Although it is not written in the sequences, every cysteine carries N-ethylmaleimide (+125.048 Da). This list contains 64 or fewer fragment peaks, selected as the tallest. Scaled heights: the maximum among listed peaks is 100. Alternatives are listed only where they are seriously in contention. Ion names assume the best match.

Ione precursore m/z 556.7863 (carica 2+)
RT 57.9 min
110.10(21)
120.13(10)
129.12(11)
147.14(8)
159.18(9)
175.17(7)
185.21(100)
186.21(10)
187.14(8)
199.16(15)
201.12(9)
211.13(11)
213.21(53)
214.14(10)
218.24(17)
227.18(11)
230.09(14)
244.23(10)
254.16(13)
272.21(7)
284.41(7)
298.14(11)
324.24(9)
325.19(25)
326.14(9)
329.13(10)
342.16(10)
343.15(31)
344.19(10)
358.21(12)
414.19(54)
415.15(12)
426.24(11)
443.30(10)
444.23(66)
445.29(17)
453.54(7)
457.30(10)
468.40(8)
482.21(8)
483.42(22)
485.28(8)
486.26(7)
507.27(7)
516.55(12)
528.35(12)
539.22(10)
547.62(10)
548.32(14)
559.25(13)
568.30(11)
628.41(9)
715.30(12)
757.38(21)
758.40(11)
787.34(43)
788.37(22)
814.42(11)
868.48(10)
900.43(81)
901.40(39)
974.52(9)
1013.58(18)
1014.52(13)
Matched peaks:
y1-H2O 129.12
y1 147.14
a2 185.21
y2-NH3 201.12
b2 213.21
y2 218.24
y4-H2O 426.24
y4 444.23
y4 isotope 445.29
y8++ 507.27
y5 559.25
y6 787.34
y6 isotope 788.37
y7 900.43
y7 isotope 901.40
y8 1013.58
y8 isotope 1014.52
Ranked matches: {"VLLCDPEAK": 0.99}
Modifications: only the fixed ones; Calculated mass: 1111.5583 Da; Precursor mass error: -0.3 ppm; Intensity explained: 47%; Bonds covered: 7 of 8; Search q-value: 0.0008; Observed mass: 1111.558 Da

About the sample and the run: Species in the dataset: Homo sapiens and Mus musculus. Proteolytic enzyme: trypsin. Instrument = Orbitrap Fusion Lumos; fragmentation = HCD. MS2 resolution: low (0.5 m/z tolerance).